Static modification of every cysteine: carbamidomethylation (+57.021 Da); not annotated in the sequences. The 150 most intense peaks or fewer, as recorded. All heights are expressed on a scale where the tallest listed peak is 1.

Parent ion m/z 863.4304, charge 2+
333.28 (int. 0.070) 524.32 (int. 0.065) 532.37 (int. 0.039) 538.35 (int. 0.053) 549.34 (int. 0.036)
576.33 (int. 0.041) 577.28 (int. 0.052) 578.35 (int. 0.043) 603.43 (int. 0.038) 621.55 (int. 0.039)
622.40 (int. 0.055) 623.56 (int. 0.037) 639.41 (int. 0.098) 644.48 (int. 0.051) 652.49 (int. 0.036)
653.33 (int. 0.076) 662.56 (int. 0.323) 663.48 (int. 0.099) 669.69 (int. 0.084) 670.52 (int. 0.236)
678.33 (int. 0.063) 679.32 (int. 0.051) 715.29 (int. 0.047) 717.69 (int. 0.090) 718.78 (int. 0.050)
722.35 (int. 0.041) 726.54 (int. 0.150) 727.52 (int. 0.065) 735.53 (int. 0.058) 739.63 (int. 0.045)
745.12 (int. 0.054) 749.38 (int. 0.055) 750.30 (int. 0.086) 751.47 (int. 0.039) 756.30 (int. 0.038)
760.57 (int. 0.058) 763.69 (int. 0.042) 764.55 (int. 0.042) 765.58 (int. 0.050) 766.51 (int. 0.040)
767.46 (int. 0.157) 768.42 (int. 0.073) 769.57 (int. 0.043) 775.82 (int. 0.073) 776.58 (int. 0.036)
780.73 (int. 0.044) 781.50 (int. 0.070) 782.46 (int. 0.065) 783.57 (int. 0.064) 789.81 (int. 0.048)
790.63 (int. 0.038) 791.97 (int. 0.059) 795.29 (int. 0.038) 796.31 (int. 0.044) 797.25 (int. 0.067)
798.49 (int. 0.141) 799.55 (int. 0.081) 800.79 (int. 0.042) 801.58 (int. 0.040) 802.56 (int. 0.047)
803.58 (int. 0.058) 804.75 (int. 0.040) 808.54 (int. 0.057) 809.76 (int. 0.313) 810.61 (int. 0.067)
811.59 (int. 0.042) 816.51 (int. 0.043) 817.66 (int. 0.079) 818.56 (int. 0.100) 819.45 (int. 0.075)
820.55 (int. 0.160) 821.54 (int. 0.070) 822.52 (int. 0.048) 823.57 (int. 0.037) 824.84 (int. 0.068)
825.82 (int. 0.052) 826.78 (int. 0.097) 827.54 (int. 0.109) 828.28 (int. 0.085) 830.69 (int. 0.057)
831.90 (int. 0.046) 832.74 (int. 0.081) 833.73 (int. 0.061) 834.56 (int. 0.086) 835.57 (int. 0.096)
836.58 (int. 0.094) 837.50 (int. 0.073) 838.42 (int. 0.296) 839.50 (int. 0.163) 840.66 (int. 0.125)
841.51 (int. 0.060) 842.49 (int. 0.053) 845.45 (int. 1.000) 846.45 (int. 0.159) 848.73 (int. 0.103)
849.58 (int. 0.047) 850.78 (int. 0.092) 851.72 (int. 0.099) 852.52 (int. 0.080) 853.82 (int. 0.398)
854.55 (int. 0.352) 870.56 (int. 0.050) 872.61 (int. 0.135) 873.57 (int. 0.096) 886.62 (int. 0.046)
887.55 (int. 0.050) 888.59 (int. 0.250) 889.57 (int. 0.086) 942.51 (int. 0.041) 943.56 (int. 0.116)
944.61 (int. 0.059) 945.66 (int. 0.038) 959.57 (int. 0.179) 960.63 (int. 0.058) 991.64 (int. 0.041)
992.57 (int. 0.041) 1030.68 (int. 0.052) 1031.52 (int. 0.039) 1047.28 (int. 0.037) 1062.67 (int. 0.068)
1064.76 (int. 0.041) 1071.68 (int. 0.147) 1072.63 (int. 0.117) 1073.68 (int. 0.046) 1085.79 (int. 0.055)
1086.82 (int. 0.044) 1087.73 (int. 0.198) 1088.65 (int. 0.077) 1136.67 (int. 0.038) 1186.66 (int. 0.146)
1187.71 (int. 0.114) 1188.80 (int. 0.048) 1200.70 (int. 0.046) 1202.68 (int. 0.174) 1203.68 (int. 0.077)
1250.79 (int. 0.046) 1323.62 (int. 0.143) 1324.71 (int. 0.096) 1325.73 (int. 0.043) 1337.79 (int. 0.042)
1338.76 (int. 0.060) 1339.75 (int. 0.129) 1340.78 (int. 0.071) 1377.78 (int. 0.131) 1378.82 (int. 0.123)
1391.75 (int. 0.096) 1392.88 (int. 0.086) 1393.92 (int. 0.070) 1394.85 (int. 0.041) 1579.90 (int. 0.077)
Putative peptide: CLIHDGAAP[Oxidation]ISLEWK - medium; alternatively CLIHDGAAPISLEW[Oxidation]K - very low
Protein: Basement membrane-specific heparan sulfate proteoglycan core protein (HSPG2, P98160) | Protein's organism: Homo sapiens | Measured neutral mass: 1724.846 Da
Labelled peaks, assuming the first:
333.28: y2
524.32: b4
639.41: b5
662.56: y5
663.48: y5 isotope
670.52: y12++
678.33: b6-H2O
749.38: b7-H2O
767.46: b7
768.42: b7 isotope
820.55: b8-H2O
821.54: b8-H2O isotope
838.42: b8
839.50: b8 isotope
854.55: parent-H2O++
870.56: y7-H2O
888.59: y7
889.57: y7 isotope
959.57: y8
960.63: y8 isotope
1030.68: y9
1031.52: y9 isotope
1087.73: y10
1088.65: y10 isotope
1202.68: y11
1203.68: y11 isotope
1339.75: y12
1340.78: y12 isotope
1579.90: b14

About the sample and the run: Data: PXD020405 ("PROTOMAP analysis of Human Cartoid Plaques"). The sample analysed here came from Homo sapiens. The sample: material: carotid atherosclerotic plaque tissue; clinical group: carotid atherosclerosis; method: SDS-PAGE in-gel tryptic digest, label-free LC-MS/MS; fraction: gel band 1. Digested with trypsin. The peptide ions were fragmented by CID. The fragment scans are low resolution (about ±0.5 m/z).